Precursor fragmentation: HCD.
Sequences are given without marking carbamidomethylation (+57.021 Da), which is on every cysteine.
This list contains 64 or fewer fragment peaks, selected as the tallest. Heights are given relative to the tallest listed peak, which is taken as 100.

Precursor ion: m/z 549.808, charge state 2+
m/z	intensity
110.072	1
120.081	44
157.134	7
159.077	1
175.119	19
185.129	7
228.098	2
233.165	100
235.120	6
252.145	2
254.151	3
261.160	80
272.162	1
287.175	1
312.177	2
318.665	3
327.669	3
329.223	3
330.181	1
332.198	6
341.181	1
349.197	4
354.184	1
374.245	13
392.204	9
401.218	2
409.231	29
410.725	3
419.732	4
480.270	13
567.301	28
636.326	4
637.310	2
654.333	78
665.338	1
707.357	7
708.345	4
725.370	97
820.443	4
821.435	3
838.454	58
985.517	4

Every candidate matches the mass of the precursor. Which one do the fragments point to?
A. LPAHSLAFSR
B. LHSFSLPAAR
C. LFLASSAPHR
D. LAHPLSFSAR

(C)

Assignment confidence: 0.99
Fragment assignments:
ion	m/z
imm H	110.072
imm F	120.081
internal-LA-CO	157.134
internal-AS	159.077
y1	175.119
internal-LA	185.129
a2	233.165
internal-PH	235.120
internal-LAS-H2O	254.151
b2	261.160
internal-LAS	272.162
y2	312.177
y6-H2O++	318.665
y6++	327.669
internal-FLA	332.198
y7-H2O++	354.184
b3	374.245
y3-NH3	392.204
y3	409.231
y8-H2O++	410.725
y8++	419.732
y4	480.270
y5	567.301
y6-H2O	636.326
y6-NH3	637.310
y6	654.333
y7-H2O	707.357
y7-NH3	708.345
y7	725.370
y8-H2O	820.443
y8-NH3	821.435
y8	838.454
y9	985.517